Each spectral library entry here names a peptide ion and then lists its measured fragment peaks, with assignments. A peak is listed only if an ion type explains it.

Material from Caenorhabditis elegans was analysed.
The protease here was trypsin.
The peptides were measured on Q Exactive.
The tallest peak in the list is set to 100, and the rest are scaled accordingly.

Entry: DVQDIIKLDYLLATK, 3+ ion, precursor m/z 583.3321
1) 129.102/27 y1-H2O
2) 136.075/11 immonium Y
3) 147.112/11 y1
4) 187.108/100 a2
5) 215.103/16 b2
6) 227.176/24 internal II
7) 244.093/11 internal QD
8) 248.160/14 y2
9) 319.196/13 y3
10) 357.176/14 internal QDI
11) 432.281/13 y4
12) 458.187/3 b4
13) 505.265/3 internal LDYL
14) 532.819/10 y9 2+
15) 545.367/3 y5
16) 589.358/7 y10 2+
17) 708.421/9 y6
18) 758.937/28 y13-NH3 2+
19) 767.445/13 y13 2+
20) 767.947/16 y13 2+ iso1
21) 823.454/13 y7
22) 918.515/4 y8-H2O
23) 936.544/23 y8
24) 1064.632/13 y9
Match confidence: 99%

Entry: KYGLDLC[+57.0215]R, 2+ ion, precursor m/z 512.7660
1) 84.081/100 immonium K-NH3
2) 101.108/14 a1
3) 136.076/12 immonium Y
4) 274.155/2 b2-H2O
5) 275.138/3 b2-NH3
6) 292.165/6 b2
7) 448.234/17 y3
8) 504.249/10 p-NH3 2+
9) 563.260/4 y4
10) 733.365/45 y6
11) 896.429/37 y7
Match confidence: 99%

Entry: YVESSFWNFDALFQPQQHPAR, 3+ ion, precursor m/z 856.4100
1) 229.118/2 internal VE
2) 235.144/91 a2
3) 262.117/1 internal NF
4) 263.139/34 b2
5) 276.133/1 internal FQ
6) 301.129/3 internal WN
7) 343.208/27 y3
8) 354.176/1 internal QPQ
9) 392.181/7 b3
10) 417.222/9 y7 2+
11) 448.183/3 internal NFDA
12) 472.738/3 y8-NH3 2+
13) 480.267/15 y4
14) 491.236/2 internal PQQH
15) 554.784/2 y9 2+
16) 608.322/2 y5
17) 646.844/2 y11 2+
18) 704.364/3 y12 2+
19) 777.894/3 y13 2+
20) 816.408/2 y7-NH3
21) 833.437/100 y7
22) 961.495/28 y8
23) 1001.494/3 y16 2+
24) 1013.425/2 b8
25) 1108.563/33 y9
26) 1144.526/8 y19-NH3 2+
27) 1153.034/11 y19 2+
28) 1221.645/16 y10
29) 1292.691/18 y11
30) 1407.700/16 y12
31) 1554.772/7 y13
32) 1668.802/5 y14
33) 1669.818/8 y14 iso1
Match confidence: 99%